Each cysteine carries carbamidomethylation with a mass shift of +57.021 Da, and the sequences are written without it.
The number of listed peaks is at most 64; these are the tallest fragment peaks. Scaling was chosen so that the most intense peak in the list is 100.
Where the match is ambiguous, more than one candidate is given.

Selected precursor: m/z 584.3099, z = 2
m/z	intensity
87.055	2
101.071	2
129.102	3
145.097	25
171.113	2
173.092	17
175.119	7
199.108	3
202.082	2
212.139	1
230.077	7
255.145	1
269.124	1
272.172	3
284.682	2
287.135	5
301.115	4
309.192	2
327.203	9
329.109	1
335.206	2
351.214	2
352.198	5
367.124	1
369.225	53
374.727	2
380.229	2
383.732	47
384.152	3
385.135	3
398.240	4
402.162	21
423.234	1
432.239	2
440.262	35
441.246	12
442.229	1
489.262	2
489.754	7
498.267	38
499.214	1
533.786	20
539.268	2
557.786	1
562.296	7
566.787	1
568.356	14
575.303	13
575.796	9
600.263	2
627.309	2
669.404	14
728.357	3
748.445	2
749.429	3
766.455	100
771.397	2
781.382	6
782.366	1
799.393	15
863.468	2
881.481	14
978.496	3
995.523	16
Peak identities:
766.46 → y7
369.23 → y3
383.73 → y7^2
498.27 → y9^2
440.26 → y4
145.10 → a2
402.16 → b4
533.79 → y10^2
173.09 → b2
995.52 → y9
799.39 → b8
669.40 → y6
568.36 → y5
881.48 → y8
575.30 → precursor-18^2
441.25 → y8^2
575.80 → precursor-17^2
327.20 → internal PTK
230.08 → internal ND
175.12 → y1
489.75 → y9-17^2
781.38 → b8-18
352.20 → y3-17
287.14 → b3
301.12 → internal AND
398.24 → internal PTKA
978.50 → y9-17
728.36 → b7
272.17 → y2
199.11 → internal PT
385.14 → b4-17
384.15 → b4-18
749.43 → y7-17
748.45 → y7-18
374.73 → y7-18^2
351.21 → y3-18
600.26 → b6
87.06 → immonium N
309.19 → internal PTK-18
202.08 → internal ND-28
335.21 → y6^2
432.24 → y8-18^2
171.11 → internal PT-28
489.26 → y9-18^2
284.68 → y5^2
771.40 → a8
863.47 → y8-18
255.15 → y2-17
269.12 → b3-18
782.37 → b8-17
423.23 → y4-17
442.23 → internal DPTK
499.21 → b5
Peptide: TANDPTKAPPR (high, 99%)
Modified residues: none
Bonds covered: 10 of 10
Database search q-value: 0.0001

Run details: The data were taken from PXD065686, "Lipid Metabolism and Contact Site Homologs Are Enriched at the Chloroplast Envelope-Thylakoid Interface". The sample material stems from Lathyrus oleraceus. The sample: material: chloroplast membrane fraction; extract: sucrose gradient membrane fraction, in-gel tryptic digest. Proteins were cut into peptides with trypsin. The instrument in this experiment was Orbitrap Eclipse.